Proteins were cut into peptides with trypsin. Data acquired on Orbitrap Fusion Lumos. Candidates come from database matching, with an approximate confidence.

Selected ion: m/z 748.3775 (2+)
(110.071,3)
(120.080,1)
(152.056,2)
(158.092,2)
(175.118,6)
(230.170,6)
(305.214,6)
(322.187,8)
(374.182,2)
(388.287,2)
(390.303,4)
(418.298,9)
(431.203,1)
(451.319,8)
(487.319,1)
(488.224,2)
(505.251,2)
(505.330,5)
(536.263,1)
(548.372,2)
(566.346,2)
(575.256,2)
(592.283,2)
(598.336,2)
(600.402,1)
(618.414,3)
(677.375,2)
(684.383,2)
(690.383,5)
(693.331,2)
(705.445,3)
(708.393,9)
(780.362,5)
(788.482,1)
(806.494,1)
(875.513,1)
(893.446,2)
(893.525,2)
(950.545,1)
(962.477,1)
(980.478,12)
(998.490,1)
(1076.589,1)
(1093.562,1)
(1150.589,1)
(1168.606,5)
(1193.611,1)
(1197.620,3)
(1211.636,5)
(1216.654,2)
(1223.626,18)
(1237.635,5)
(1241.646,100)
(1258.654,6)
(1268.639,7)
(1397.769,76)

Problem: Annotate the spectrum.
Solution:
F immonium: 120.080
y1-NH3: 158.092
y1: 175.118
cleaved tag: 305.214
y2: 322.187
a1: 390.303
b1: 418.298
b2-H2O: 487.319
y5-H3PO4: 505.251
b2: 505.330
y6-H3PO4: 592.283
b3-H2O: 600.402
b3: 618.414
y7-H3PO4: 693.331
b4: 705.445
y8-H3PO4: 780.362
b5-H2O: 788.482
b5: 806.494
b6-H2O: 875.513
y9-H3PO4: 893.446
b6: 893.525
b7: 950.545
y10-H3PO4: 980.478
b9-H3PO4: 1076.589

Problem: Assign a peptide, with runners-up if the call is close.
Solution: [+304.2071]-ISISTSGGS[+79.9663]FR, very high

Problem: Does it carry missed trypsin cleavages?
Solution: The peptide contains none.

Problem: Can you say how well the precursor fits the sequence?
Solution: Since the calculated m/z is 748.3775, the error works out to 0.0 ppm.